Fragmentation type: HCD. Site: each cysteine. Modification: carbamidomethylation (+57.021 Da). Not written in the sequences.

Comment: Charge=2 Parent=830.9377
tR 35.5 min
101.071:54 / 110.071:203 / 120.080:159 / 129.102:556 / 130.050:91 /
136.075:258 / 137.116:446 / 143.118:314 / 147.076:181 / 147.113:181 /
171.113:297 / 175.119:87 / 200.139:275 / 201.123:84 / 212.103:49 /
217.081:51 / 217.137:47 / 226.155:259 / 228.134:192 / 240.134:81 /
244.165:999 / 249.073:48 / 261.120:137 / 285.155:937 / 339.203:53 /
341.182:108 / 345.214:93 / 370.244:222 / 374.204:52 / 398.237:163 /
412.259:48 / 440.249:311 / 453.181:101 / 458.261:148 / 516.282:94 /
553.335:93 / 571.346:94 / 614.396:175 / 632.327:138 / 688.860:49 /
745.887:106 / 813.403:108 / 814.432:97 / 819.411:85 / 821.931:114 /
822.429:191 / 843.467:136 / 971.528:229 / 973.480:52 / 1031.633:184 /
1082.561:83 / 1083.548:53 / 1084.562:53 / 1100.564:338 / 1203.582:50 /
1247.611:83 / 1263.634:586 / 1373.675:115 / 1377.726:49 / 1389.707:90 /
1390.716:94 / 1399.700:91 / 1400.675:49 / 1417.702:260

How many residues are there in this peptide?
Number of residues: 14.

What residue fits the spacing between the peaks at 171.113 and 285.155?
Delta = 114.042; match: asparagine (N) (residue mass 114.043).

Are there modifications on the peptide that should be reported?
Negative.

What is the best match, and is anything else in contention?
GLNIYEQNDRLTPK
Certainty: near certain, 99%

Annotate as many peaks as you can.
y1	147.113
y2	244.165
y3	345.214
y5	614.396
y7	843.467
y8	971.528
y9	1100.564
y10	1263.634
y10^2	632.327
y11^2	688.860
y12^2	745.887
b2	171.113
b3	285.155
b4	398.237
b10	1203.582
b12	1417.702
y1-18	129.102
y2-18	226.155
y9-18	1082.561
y9-17	1083.548
b12-18	1399.700
b12-17	1400.675
a2	143.118
a4	370.244
a12	1389.707
precursor-18^2	821.931
precursor-17^2	822.429
int LN-28	200.139
int LN	228.134
immonium Q	101.071
immonium Y	136.075
a12 isotope	1390.716

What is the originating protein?
Moesin (MSN, P26038), residues 224 to 237.

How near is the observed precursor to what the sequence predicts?
The calculated value is m/z 830.9363, and the resulting error is +1.7 ppm.

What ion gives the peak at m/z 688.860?
m/z 688.860 is assigned as y11^2, that is, the last 11 residues (IYEQNDRLTPK), charge 2+.

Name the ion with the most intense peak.
That peak, m/z 244.165, is y2: the last 2 residues (PK), charge 1+.